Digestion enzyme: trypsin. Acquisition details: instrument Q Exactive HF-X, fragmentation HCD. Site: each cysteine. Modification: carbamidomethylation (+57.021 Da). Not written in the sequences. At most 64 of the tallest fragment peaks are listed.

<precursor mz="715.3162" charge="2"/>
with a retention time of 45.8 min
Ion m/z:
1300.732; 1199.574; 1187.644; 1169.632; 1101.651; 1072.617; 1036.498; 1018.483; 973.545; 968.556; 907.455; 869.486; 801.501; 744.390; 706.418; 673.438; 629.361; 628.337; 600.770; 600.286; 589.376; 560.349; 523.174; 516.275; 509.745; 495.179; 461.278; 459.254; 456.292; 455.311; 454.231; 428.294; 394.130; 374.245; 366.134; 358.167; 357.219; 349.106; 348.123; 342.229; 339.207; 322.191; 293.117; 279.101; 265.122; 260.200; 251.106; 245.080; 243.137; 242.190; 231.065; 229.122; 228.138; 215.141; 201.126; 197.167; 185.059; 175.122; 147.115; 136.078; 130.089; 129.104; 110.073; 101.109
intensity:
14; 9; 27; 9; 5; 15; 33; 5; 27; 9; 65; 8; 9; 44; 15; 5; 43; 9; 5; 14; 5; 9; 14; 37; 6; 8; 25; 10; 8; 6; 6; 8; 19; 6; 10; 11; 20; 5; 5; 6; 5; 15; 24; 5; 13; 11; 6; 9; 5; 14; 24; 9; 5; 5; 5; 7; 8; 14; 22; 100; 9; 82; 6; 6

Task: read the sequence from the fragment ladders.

Precursor m/z = 715.3162, charge = 2+, neutral mass = 1428.618 Da.

Reading from the C-terminal end, the y series starts at water plus a proton (19.018):
y1 175.122: +156.104 = R
y2 322.191: +147.069 = F
y3 459.254: +137.063 = H
y4 516.275: +57.021 = G
y5 629.361: +113.086 = L/I
y6 744.390: +115.029 = D
y7 907.455: +163.065 = Y
y8 1036.498: +129.043 = E
y9 1199.574: +163.076 = Y
Final y -> MH+: 230.05 = possibly D + D

From the N-terminus, the b series, with one proton (1.007) as its origin:
b2 231.065: +230.058 = possibly D + D
b3 394.130: +163.065 = Y
b4 523.174: +129.044 = E

That gives <230.058>YEYDLGHFR; these steps do not settle the rest. Each L may be isoleucine.

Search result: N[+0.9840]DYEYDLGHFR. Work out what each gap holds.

N[+0.9840]D accounts for the 230.058 gap (calc. 230.054).
The peptide's calculated mass is 1428.595 Da.

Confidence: high, 98%
Ion assignments: H immonium at 110.07, Y immonium at 136.08, y1 at 175.12, int. DL-28 at 201.13, int. DL at 229.12, b2 at 231.07, int. DY-28 at 251.11, int. YE-28 at 265.12, int. DY at 279.10, int. YE at 293.12, y2 at 322.19, a3 at 366.13, b3 at 394.13, y7^2 at 454.23, y3 at 459.25, a4 at 495.18, y8-18^2 at 509.75, y4 at 516.28, b4 at 523.17, y9^2 at 600.29, y5 at 629.36, y6 at 744.39, y7 at 907.46, y8-18 at 1018.48, y8 at 1036.50, y9 at 1199.57